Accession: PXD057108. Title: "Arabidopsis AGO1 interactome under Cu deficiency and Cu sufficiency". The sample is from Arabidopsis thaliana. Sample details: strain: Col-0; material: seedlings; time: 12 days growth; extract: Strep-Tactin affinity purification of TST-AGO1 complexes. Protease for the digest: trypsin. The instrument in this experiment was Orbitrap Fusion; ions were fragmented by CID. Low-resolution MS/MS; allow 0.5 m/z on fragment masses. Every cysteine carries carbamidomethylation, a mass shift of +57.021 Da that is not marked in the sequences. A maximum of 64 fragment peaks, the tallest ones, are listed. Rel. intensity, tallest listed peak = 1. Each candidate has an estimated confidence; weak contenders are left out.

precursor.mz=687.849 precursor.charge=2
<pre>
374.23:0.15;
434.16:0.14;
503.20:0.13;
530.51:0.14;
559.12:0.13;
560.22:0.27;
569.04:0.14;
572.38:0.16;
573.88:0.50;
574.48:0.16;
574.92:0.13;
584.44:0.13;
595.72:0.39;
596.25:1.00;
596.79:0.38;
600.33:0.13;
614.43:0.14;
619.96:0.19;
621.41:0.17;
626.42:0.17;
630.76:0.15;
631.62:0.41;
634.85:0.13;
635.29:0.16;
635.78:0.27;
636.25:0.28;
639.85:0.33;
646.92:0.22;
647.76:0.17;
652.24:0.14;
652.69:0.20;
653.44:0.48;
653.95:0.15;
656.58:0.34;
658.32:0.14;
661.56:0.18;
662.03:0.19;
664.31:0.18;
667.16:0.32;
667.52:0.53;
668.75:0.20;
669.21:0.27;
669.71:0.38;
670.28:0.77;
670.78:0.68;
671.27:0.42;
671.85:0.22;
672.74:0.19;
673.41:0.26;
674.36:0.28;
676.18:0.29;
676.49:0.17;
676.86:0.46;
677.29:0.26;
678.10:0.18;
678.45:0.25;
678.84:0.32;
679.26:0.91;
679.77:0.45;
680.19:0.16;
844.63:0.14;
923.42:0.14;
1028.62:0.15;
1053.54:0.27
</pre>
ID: ALHCLLTMSNSK 0.90
Theoretical neutral mass: 1373.6795 Da
Matched intensity: 19%
Cleavages seen: 4 of 11
Precursor neutral mass: 1373.683 Da
Order not fixed by the main ion series: C4-L6, T7-K12
Assignments: {"596.25": "y10++", "652.69": "y11++", "667.52": "y6", "679.26": "p-H2O++", "679.77": "p-NH3++", "1053.54": "y9"}